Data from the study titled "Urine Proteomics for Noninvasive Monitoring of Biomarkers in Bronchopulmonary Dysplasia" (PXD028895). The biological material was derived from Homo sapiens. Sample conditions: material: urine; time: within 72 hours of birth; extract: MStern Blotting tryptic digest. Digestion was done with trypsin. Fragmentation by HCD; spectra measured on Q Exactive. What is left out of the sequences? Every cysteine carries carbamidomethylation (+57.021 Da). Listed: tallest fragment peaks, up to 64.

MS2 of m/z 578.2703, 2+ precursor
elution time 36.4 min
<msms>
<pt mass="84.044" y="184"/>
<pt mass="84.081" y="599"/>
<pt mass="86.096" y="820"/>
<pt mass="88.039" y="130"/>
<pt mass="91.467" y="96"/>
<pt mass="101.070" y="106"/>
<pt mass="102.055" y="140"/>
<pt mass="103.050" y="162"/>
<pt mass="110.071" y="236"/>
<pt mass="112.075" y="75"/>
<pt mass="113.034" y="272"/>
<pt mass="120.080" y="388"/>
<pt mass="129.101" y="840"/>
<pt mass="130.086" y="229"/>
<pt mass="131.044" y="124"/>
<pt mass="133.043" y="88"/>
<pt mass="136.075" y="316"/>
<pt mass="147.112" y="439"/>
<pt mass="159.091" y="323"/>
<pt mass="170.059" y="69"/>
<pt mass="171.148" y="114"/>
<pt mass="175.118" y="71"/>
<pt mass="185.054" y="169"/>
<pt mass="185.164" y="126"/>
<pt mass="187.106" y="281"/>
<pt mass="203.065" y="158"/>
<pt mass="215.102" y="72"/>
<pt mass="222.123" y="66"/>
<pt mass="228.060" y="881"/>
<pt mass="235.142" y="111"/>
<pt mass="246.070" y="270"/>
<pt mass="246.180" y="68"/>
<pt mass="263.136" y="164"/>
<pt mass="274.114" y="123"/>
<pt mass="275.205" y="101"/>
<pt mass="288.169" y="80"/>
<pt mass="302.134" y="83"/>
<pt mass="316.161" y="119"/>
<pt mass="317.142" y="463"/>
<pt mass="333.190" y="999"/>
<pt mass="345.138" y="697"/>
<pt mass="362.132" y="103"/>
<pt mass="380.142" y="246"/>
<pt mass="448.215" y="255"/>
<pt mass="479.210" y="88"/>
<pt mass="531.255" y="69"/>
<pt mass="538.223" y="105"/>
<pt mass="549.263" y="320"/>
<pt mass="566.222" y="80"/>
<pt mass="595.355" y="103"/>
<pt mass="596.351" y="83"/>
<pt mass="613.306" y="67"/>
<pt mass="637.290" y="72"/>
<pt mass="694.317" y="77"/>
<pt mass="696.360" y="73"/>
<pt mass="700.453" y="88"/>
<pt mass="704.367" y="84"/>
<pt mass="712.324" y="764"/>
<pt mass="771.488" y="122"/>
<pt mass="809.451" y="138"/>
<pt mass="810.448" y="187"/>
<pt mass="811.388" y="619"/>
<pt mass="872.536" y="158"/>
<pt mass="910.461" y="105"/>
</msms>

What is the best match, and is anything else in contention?
[+43.0058]-SDVVYTDWK, very likely

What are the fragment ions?
333.190 y2, 228.060 b2-H2O, 129.101 y1-H2O, 712.324 y5, 345.138 b3, 811.388 y6, 84.081 imm(K-NH3), 317.142 a3, 147.112 y1, 159.091 imm(W), 549.263 y4, 136.075 imm(Y), 187.106 internal DV-CO, 246.070 b2, 448.215 y3, 380.142 internal YTD, 130.086 y1-NH3, 263.136 internal VY, 103.050 a1, 88.039 imm(D), 131.044 b1, 316.161 y2-NH3, 235.142 internal VY-CO, 910.461 y7, 362.132 internal YTD-H2O, 479.210 internal VYTD, 566.222 internal YTDW, 694.317 y5-H2O, 215.102 internal DV, 531.255 y4-H2O